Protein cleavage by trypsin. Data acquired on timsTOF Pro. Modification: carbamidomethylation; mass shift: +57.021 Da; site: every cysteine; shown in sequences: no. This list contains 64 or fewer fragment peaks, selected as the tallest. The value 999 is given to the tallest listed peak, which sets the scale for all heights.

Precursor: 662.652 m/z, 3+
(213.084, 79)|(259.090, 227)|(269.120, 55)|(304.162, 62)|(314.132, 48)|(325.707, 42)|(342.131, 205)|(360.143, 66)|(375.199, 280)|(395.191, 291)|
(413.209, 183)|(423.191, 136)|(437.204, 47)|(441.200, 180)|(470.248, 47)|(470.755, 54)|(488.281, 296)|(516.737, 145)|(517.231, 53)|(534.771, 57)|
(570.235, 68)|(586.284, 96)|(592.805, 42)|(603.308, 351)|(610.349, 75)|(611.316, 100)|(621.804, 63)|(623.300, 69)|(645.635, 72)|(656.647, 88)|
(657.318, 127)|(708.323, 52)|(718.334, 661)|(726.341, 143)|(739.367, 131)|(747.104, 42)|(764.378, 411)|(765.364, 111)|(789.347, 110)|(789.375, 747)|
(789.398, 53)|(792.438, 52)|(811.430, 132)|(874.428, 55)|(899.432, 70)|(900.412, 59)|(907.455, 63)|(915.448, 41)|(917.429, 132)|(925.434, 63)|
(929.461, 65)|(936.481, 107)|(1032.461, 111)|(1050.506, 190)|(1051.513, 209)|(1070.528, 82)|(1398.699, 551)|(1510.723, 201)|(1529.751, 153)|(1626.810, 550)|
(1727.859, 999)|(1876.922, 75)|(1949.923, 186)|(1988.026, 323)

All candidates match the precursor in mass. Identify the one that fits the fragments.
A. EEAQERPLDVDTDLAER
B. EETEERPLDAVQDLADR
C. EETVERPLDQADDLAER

C fits best. In terms of matched b and y ions, the counts are 6 for A, 4 for B and 17 for C.

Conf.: secure
Explained peaks:
b2 259.09
y2 304.16
b3-H2O 342.13
b3 360.14
y3 375.20
y7^2 395.19
b4-H2O 441.20
y4 488.28
y9^2 516.74
b5-H2O 570.24
y5-NH3 586.28
y5 603.31
y11^2 621.80
prec-H2O^3 656.65
y6 718.33
b6-H2O 726.34
y13^2 764.38
y7 789.38
y8-H2O 899.43
y8-NH3 900.41
y8 917.43
b8-H2O 936.48
y9 1032.46
b9-H2O 1051.51
y12 1398.70
y13-NH3 1510.72
y14 1626.81
y15 1727.86